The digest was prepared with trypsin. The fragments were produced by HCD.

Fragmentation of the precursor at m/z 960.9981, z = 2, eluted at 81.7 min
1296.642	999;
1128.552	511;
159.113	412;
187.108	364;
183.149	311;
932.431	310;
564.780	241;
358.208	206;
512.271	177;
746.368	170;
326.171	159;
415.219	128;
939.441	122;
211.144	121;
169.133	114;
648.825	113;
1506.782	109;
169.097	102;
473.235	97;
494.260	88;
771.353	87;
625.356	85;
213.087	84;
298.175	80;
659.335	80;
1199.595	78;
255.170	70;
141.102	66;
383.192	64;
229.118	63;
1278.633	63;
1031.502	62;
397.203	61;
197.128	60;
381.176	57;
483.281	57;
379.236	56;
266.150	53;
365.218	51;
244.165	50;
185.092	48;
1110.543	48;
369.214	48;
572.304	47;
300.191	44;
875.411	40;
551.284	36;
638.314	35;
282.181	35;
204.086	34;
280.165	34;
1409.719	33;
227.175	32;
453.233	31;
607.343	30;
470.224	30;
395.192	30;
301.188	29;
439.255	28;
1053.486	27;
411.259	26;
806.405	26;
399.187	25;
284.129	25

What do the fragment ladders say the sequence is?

With a charge of 2+, the precursor at m/z 960.9981 amounts to 1919.982 Da as a neutral molecule.

Here is the y series, read from the C-terminus and starting from water plus a proton (19.018):
y2 244.165: +225.147 = possibly K + P
y3 301.188: +57.023 = G
y4 358.208: +57.020 = G
y5 473.235: +115.027 = D
y6 572.304: +99.069 = V
y7 659.335: +87.031 = S
y8 746.368: +87.033 = S
y9 875.411: +129.043 = E
y10 932.431: +57.020 = G
y11 1031.502: +99.071 = V
y12 1128.552: +97.050 = P
y13 1199.595: +71.043 = A
y14 1296.642: +97.047 = P
y15 1409.719: +113.077 = L/I
y16 1506.782: +97.063 = P
What remains between the final y ion and the whole peptide (MH+)? 414.21 = an unread stretch

Start at 1.007 (a proton) and follow the b series from the N-terminus:
b2 187.108: +186.101 = possibly S + V
b3 300.191: +113.083 = L/I
b4 415.219: +115.028 = D
b5 512.271: +97.052 = P
b6 625.356: +113.085 = L/I

From these steps alone: {186.101}LDPLPAPVGESSVDGG{225.147}. I and L are not distinguished.

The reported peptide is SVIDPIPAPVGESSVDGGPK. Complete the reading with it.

186.101 Da is SV, whose residues add up to 186.100.
225.147 Da is PK, whose residues add up to 225.148.
Its calculated mass is 1919.984 Da, and the precursor gives 1919.982.

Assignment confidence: 99%
Identified fragments: 244.17 [y2], 301.19 [y3], 358.21 [y4], 473.24 [y5], 572.30 [y6], 659.34 [y7], 746.37 [y8], 875.41 [y9], 932.43 [y10], 1031.50 [y11], 1128.55 [y12], 564.78 [y12 2+], 1199.60 [y13], 1296.64 [y14], 648.83 [y14 2+], 1409.72 [y15], 1506.78 [y16], 187.11 [b2], 300.19 [b3], 415.22 [b4], 512.27 [b5], 625.36 [b6], 1110.54 [y12-H2O], 1278.63 [y14-H2O], 169.10 [b2-H2O], 282.18 [b3-H2O], 494.26 [b5-H2O], 607.34 [b6-H2O], 159.11 [a2], 169.13 [internal PV-CO], 183.15 [internal PI-CO], 185.09 [internal DP-CO], 197.13 [internal PV], 211.14 [internal PI], 213.09 [internal DP], 229.12 [internal ID], 266.15 [internal PAP], 326.17 [internal IDP], 365.22 [internal PAPV], 379.24 [internal PIPA], 383.19 [internal PVGE], 439.26 [internal IDPI], 470.22 [internal PVGES], 551.28 [internal PAPVGE]